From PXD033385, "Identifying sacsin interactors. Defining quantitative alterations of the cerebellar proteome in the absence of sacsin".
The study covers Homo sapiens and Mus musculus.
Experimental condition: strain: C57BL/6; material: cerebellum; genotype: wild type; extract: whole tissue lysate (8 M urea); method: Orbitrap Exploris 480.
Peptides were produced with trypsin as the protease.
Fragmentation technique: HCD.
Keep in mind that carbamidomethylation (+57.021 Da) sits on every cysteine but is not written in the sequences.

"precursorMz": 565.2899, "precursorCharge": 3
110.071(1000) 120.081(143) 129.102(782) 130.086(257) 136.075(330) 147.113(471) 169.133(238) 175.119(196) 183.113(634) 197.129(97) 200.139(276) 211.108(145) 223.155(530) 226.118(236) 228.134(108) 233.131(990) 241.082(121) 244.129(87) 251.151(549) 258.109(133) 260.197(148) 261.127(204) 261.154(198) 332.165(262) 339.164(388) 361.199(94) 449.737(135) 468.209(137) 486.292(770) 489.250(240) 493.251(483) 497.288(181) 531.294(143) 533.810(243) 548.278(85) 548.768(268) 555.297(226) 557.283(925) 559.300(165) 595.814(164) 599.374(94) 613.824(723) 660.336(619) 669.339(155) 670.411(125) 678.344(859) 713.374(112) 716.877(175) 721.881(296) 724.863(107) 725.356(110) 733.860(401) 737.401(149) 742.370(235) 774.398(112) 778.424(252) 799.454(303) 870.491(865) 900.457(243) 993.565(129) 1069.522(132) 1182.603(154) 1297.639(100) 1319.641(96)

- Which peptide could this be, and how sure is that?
  [-17.0265]-QVQEIQSHMGRLER - 90%

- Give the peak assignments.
  imm(H) (110.071), y1 (175.119), a2 (183.113), b2 (211.108), b3 (339.164), y7++ (449.737), b4 (468.209), y8++ (493.251), y9-H2O++ (548.278), y9-NH3++ (548.768), y9++ (557.283), y10++ (613.824), y11-H2O++ (669.339), y11++ (678.344), y12-NH3++ (733.860), y12++ (742.370)
Probably mixed in: M[+15.9949]IAEAIPELK [z=2] - y1 (147.113), y2 (260.197), b2 (261.127), b3 (332.165), y4 (486.292), y5 (599.374), y6 (670.411), y7 (799.454), y8 (870.491)